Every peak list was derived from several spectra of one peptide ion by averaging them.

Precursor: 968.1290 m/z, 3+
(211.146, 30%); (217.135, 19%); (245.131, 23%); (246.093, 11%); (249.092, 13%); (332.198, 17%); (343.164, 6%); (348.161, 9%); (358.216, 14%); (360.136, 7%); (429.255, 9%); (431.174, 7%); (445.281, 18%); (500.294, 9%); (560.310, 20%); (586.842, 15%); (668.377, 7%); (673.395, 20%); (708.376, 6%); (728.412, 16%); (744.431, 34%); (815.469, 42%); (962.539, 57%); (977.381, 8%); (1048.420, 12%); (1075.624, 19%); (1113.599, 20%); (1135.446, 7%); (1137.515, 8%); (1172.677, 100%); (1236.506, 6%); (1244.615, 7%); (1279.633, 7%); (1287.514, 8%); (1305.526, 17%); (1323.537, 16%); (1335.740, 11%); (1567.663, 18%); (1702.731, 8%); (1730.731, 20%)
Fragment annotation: {"y3": 332.198, "y4": 445.281, "y5": 560.310, "y6": 673.395, "y7": 744.431, "y8": 815.469, "y9": 962.539, "y10": 1075.624, "y11": 1172.677, "y11 2+": 586.842, "y12": 1335.740, "y12 2+": 668.377, "b2": 246.093, "b3": 360.136, "b4": 431.174, "b8": 977.381, "b9": 1048.420, "b11": 1236.506, "b12": 1323.537, "b14": 1567.663, "b15": 1730.731, "b12-H2O": 1305.526, "a15": 1702.731, "PL internal": 211.146, "PF-CO internal": 217.135, "PF internal": 245.131, "DIN internal": 343.164, "PLF internal": 358.216, "PLFA internal": 429.255, "PLFAA internal": 500.294}
Candidate peptides:
1) MNNAFMMHASTSPFYPLFAALDINAK [very high]
Mods: none
Monoisotopic mass: 2901.3652 Da
Order not shown by the fragments: M1-N2, F5-H8, S10-T11, P13-F14, N24-K26

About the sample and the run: Source species: Escherichia coli. Fragmented using HCD.